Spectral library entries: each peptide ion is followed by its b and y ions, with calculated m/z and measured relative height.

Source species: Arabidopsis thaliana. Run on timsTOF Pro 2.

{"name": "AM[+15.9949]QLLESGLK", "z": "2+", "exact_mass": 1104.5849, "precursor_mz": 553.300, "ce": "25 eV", "mz": [317.218, 347.138, 460.222, 533.293, 646.377, 759.461, 887.520], "intensity": [13.2, 74.3, 86.8, 75.0, 71.3, 80.9, 100.0], "label": ["y3", "b3", "b4", "y5", "y6", "y7", "y8"]}

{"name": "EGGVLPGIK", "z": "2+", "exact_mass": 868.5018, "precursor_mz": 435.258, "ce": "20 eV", "mz": [317.218, 414.271, 527.355, 553.298, 626.424, 683.445, 740.466], "intensity": [100.0, 70.6, 43.3, 28.3, 29.4, 26.7, 41.1], "label": ["y3", "y4", "y5", "b6", "y6", "y7", "y8"]}

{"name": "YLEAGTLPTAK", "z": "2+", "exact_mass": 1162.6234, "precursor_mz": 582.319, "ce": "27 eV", "mz": [218.150, 277.155, 406.197, 416.250, 477.234, 529.334, 534.256, 630.382, 687.404, 758.441, 887.483, 1000.567], "intensity": [69.8, 94.7, 76.3, 55.0, 33.7, 58.0, 62.7, 51.5, 70.4, 61.5, 100.0, 65.7], "label": ["y2", "b2", "b3", "y4", "b4", "y5", "b5", "y6", "y7", "y8", "y9", "y10"]}

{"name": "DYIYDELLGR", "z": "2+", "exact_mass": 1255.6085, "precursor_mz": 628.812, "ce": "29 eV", "mz": [232.140, 279.098, 392.182, 587.351, 702.378, 865.441, 978.525], "intensity": [46.6, 100.0, 39.8, 40.3, 35.3, 51.1, 40.7], "label": ["y2", "b2", "b3", "y5", "y6", "y7", "y8"]}

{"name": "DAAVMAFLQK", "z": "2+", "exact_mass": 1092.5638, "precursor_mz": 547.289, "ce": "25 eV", "mz": [258.108, 357.177, 488.217, 606.361, 737.401, 836.470, 907.507], "intensity": [100.0, 44.5, 5.5, 38.4, 41.5, 27.4, 51.8], "label": ["b3", "b4", "b5", "y5", "y6", "y7", "y8"]}

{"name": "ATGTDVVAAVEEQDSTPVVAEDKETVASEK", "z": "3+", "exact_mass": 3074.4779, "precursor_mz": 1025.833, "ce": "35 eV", "mz": [446.188, 545.257, 644.325, 715.362, 786.399, 885.468, 902.944, 1014.510, 1031.495, 1096.016, 1145.550, 1181.069, 1216.587, 1266.122, 1271.611, 1272.103, 1501.774], "intensity": [91.8, 79.8, 77.6, 65.7, 75.4, 72.4, 100.0, 32.1, 62.7, 45.5, 37.3, 75.4, 75.4, 58.2, 70.2, 68.7, 71.6], "label": ["b5", "b6", "b7", "b8", "b9", "b10", "y17++", "b11", "y19++", "y20++", "y21++", "y22++", "y23++", "y24++", "b13", "b25++", "y14"]}

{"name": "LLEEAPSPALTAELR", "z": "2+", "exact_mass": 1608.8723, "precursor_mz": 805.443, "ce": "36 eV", "mz": [356.218, 485.261, 556.298, 589.330, 653.350, 740.383, 870.504, 1054.589, 1125.626], "intensity": [52.3, 77.3, 81.2, 100.0, 92.2, 46.1, 91.4, 55.5, 61.7], "label": ["b3", "b4", "b5", "y5", "b6", "b7", "y8", "y10", "y11"]}

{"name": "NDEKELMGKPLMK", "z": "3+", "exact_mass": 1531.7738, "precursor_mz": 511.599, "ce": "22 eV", "mz": [459.269, 488.290, 523.790, 587.838, 616.257, 652.359, 709.873, 729.341, 804.447, 860.382, 917.403, 1046.574], "intensity": [69.7, 49.3, 87.3, 81.7, 41.6, 87.3, 64.1, 100.0, 31.7, 66.9, 33.8, 39.4], "label": ["y8++", "y4", "y9++", "y10++", "b5", "y11++", "y12++", "b6", "y7", "b7", "b8", "y9"]}

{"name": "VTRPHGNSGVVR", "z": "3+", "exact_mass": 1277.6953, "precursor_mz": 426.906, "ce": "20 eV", "mz": [296.172, 373.256, 430.277, 454.277, 503.265, 517.309, 539.797, 590.321, 591.336, 631.352, 648.358, 688.374, 906.454], "intensity": [82.7, 5.0, 78.2, 46.9, 79.9, 91.6, 55.9, 67.6, 25.7, 100.0, 30.7, 28.5, 30.2], "label": ["b5++", "y3", "y4", "b4", "b10++", "y5", "y10++", "y11++", "b5", "y6", "b6", "y7", "b9"]}

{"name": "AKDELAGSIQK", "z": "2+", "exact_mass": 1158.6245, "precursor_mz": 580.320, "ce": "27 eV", "mz": [275.171, 475.287, 532.309, 557.293, 603.346, 628.330, 716.430, 772.384, 845.473, 885.468, 960.500, 1013.526], "intensity": [100.0, 87.3, 64.3, 81.0, 63.5, 82.5, 85.7, 29.4, 32.5, 47.6, 76.2, 84.9], "label": ["y2", "y4", "y5", "b5", "y6", "b6", "y7", "b8", "y8", "b9", "y9", "b10"]}

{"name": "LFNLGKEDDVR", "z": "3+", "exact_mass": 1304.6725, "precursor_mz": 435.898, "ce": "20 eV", "mz": [274.187, 409.704, 466.246, 504.241, 523.267, 545.308, 596.801, 633.284, 818.400, 917.473], "intensity": [65.3, 78.2, 88.4, 51.7, 67.3, 39.5, 100.0, 54.4, 27.2, 37.4], "label": ["y2", "y7++", "y8++", "y4", "y9++", "b5", "y10++", "y5", "y7", "b8"]}

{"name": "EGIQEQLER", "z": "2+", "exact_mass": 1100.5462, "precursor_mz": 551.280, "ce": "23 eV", "mz": [304.162, 417.246, 428.214, 545.304, 557.257, 674.347, 685.315, 798.399, 802.405, 915.489, 927.442, 972.511], "intensity": [66.4, 54.1, 51.4, 85.0, 69.1, 100.0, 47.3, 27.7, 63.6, 33.6, 24.1, 22.3], "label": ["y2", "y3", "b4", "y4", "b5", "y5", "b6", "b7", "y6", "y7", "b8", "y8"]}

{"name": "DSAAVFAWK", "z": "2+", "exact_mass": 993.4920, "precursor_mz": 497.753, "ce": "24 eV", "mz": [333.192, 404.229, 551.298, 650.366, 721.403, 792.440, 879.472], "intensity": [100.0, 67.2, 41.7, 31.8, 67.7, 45.8, 37.0], "label": ["y2", "y3", "y4", "y5", "y6", "y7", "y8"]}

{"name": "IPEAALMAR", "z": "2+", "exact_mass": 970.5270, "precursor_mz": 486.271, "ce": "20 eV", "mz": [490.281, 561.318, 632.355, 761.397, 858.450], "intensity": [81.5, 100.0, 86.4, 63.1, 71.8], "label": ["y4", "y5", "y6", "y7", "y8"]}